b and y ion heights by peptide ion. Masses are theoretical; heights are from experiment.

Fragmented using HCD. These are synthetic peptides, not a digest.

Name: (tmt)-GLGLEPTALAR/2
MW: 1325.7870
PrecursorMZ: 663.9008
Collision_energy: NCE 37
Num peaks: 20
175.119 48 y1
246.156 7 y2
287.192 22 b1
359.240 2 y3
400.276 16 b2
430.277 6 y4
457.297 23 b3
531.325 1 y5
570.381 33 b4
628.378 64 y6
699.424 100 b5
757.420 8 y7
796.477 2 b6
870.504 6 y8
897.524 13 b7
927.526 22 y9
968.561 27 b8
1040.610 10 y10
1081.646 10 b9
1152.683 12 b10

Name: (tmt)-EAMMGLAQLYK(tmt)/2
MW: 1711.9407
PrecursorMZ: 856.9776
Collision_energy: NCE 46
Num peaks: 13
359.213 99 b1
376.276 29 y1
430.250 100 b2
539.339 18 y2
561.290 65 b3
652.423 7 y3
692.331 30 b4
749.352 60 b5
780.482 3 y4
851.519 2 y5
862.436 21 b6
933.474 10 b7
1061.532 3 b8

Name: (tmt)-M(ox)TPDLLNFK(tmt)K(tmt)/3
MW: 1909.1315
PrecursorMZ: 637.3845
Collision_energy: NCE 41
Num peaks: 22
367.270 5 y2++
376.276 45 y1
377.206 11 b1
440.805 14 y3++
478.253 5 b2
497.826 19 y4++
554.368 16 y5++
610.910 53 y6++
668.424 6 y7++
690.333 11 b4
716.950 100 y8++
733.534 14 y2
767.474 16 y9++
803.417 4 b5
880.602 13 y3
916.501 1 b6
994.645 20 y4
1107.729 8 y5
1220.813 3 y6
1335.840 3 y7
1432.893 3 y8
1534.870 8 b9

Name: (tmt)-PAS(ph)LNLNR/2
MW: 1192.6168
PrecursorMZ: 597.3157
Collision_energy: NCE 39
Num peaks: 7
175.119 100 y1
289.162 15 y2
398.260 25 b2
402.246 14 y3
516.289 15 y4
629.373 20 y5
792.385 7 b5

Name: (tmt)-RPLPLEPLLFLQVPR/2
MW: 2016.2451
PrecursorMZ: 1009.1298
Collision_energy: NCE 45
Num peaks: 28
175.119 36 y1
272.172 51 y2
371.240 10 y3
386.271 43 b1
483.324 5 b2
499.299 9 y4
516.824 100 b7++
573.366 88 b8++
596.408 7 b3
612.383 9 y5
629.908 43 b9++
703.442 11 b10++
759.451 8 y6
806.545 8 b5
872.535 8 y7
873.548 6 b13++
935.588 47 b6
985.619 2 y8
1082.672 52 y9
1145.724 24 b8
1211.715 5 y10
1258.808 12 b9
1324.799 3 y11
1405.877 5 b10
1421.851 18 y12
1518.961 3 b11
1631.988 17 y14
1647.020 2 b12

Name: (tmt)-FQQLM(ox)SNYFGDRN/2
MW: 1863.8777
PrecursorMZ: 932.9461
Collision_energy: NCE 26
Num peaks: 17
289.162 100 y2
377.239 39 b1
461.210 14 y4
505.297 27 b2
608.279 12 y5
633.356 30 b3
746.440 32 b4
771.342 7 y6
866.919 38 b12++
972.417 16 y8
1094.550 7 b7
1119.452 7 y9
1232.536 7 y10
1257.614 9 b8
1404.682 4 b9
1488.654 7 y12
1576.730 9 b11